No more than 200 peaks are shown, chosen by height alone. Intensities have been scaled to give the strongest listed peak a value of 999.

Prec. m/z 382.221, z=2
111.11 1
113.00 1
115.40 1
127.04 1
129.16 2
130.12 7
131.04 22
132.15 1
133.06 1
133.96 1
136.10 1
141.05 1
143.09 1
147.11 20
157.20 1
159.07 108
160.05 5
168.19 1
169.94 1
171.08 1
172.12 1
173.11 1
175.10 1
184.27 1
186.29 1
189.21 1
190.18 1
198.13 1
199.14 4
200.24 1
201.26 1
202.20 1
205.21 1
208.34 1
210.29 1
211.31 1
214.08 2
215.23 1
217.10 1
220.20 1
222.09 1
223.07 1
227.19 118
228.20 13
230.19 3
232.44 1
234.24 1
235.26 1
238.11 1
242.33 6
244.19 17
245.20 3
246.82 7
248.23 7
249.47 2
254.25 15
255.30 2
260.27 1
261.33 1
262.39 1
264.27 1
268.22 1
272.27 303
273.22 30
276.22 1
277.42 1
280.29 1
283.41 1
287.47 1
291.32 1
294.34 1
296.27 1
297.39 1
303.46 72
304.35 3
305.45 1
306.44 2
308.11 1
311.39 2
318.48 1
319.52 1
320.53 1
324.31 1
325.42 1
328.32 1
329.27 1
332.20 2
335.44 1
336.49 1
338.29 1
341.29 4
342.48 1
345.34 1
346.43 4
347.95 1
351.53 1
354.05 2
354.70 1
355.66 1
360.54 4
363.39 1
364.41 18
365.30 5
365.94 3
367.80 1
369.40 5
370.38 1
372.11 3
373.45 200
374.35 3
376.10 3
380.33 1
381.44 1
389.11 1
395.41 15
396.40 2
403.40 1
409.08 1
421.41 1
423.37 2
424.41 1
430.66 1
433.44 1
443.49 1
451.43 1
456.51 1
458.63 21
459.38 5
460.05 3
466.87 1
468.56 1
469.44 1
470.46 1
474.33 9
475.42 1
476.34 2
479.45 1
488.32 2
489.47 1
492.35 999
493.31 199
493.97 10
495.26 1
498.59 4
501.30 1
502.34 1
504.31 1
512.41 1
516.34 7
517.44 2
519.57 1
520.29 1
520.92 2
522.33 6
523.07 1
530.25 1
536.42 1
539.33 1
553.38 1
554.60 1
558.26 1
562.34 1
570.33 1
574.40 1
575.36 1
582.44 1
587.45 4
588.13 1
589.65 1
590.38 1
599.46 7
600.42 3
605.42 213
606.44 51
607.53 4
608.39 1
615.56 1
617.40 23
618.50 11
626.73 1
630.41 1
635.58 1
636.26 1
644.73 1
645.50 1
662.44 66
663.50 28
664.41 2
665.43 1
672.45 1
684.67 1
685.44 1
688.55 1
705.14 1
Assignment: TGLPFTK
Match probability: 99%
Monoisotopic mass: 762.4276 Da | Bond coverage: 4 of 6 | Residues whose order the peaks leave open: P4-T6
Ions assigned: a2 (131.04), b2 (159.07), b3 (272.27), y5^2+ (303.46), precursor-H2O^2+ (373.45), y4 (492.35), y4 13C (493.31), y5 (605.42), y5 13C (606.44), b6 (617.40), b6 13C (618.50), y6 (662.44), y6 13C (663.50)

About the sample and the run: Species in the dataset: Bathymodiolus thermophilus and Bathymodiolus azoricus. Experimental condition: material: gill tissue. Peptides were produced with trypsin as the protease. Expect fragment mass errors of up to 0.5 m/z.